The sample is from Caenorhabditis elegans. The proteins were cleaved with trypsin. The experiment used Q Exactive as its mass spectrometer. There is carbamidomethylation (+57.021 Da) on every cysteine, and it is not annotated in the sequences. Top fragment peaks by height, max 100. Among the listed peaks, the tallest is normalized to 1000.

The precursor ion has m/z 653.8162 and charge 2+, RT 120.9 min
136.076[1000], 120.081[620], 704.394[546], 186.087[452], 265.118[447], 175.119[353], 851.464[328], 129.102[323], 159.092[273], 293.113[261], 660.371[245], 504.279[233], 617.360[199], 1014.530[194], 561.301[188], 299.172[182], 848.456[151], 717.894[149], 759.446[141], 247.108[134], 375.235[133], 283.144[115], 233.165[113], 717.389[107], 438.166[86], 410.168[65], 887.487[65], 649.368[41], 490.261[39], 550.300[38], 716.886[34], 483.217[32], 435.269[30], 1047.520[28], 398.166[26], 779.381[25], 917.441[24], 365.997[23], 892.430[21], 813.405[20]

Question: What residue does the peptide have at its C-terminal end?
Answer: That is arginine (R).

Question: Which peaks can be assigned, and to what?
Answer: y1 +R at 175.119 | y4 +TLD at 504.279 | y5 +I at 617.360 | y6 +S at 704.394 | y7 +F at 851.464 | y8 +Y at 1014.530 | b2 +EY at 293.113 | b3-H2O at 438.166 | a2 at 265.118 | imm F at 120.081 | imm Y at 136.076

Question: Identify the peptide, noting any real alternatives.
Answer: EYYFSITLDR, firm
Likely interfering peptide: GQIISNINACQVVADSIR, 3+, precursor 653.34. Ions: b2 at 186.087 | b3 at 299.172 | y3 at 375.235 | y4 at 490.261 | y5 at 561.301 | y6 at 660.371 | y9 at 1047.520